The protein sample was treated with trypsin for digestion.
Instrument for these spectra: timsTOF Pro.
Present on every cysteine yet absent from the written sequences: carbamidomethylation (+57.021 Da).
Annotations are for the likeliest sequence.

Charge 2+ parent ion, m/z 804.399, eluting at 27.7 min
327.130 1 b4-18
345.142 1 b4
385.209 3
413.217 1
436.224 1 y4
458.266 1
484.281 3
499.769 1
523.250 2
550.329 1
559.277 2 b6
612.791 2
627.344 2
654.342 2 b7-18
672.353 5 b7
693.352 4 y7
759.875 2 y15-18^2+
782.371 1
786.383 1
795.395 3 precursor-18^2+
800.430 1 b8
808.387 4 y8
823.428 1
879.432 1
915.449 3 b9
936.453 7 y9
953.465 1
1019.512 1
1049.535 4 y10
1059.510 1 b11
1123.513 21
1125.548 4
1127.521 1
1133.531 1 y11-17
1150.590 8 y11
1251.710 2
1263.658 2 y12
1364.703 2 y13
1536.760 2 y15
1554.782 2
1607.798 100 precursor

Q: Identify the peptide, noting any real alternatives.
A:
#1 AN[Deamidated]GTLTIQDSGIGMTK (confidence 95%)

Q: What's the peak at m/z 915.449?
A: What appears at m/z 915.449 is b9, namely the first 9 residues (ANGTLTIQD), charge 1+.

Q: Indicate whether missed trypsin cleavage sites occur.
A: The peptide contains none.